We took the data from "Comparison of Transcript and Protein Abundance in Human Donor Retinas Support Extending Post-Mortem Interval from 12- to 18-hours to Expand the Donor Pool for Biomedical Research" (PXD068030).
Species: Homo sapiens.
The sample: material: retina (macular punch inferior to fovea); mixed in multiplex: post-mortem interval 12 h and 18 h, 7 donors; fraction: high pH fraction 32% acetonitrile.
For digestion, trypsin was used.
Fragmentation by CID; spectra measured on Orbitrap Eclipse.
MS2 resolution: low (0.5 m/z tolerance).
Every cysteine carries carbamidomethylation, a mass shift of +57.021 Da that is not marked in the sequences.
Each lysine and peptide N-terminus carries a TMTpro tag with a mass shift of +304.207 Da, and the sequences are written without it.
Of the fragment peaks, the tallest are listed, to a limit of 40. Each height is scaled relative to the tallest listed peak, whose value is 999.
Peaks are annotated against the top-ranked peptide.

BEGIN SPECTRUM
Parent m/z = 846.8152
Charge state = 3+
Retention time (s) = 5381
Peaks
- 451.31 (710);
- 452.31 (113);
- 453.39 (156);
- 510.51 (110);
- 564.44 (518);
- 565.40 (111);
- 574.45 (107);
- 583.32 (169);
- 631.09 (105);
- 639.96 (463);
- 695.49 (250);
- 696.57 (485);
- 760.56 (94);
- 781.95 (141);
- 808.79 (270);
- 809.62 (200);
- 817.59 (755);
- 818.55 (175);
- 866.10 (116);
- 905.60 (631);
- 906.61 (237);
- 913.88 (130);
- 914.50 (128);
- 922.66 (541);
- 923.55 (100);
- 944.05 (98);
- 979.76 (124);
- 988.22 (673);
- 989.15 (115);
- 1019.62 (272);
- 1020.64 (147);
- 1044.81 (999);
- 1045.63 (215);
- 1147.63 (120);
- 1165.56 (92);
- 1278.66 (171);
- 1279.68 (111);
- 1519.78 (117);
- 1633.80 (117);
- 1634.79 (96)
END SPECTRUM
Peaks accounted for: {"451.31": "y1", "564.44": "y2", "695.49": "y3", "905.60": "y5", "453.39": "y5++", "1019.62": "y6", "510.51": "y6++", "1147.63": "y7", "631.09": "y8++", "1165.56": "b8", "583.32": "b8++", "1278.66": "b9", "639.96": "b9++", "696.57": "b10++", "1519.78": "b11", "760.56": "b11++", "1633.80": "b12", "817.59": "b12++", "866.10": "b13++", "922.66": "b14++", "988.22": "b15++", "1044.81": "b16++", "574.45": "y7++ or b8-H2O++", "452.31": "y1 isotope", "565.40": "y2 isotope", "906.61": "y5 isotope", "1020.64": "y6 isotope", "1279.68": "b9 isotope", "1634.79": "b12 isotope"}
What it could be:
#1 TISAQNMDILQNPLMIK (prob. 0.99)
Mods: only the fixed ones; Molecular formula: C99[13C]14H194N24[15N]4O32S2; Error: +1.2 ppm; Share of listed intensity explained: 84%; Backbone bonds with an ion: 9 of 16; Taxon: Homo sapiens; Precursor neutral mass: 2537.424 Da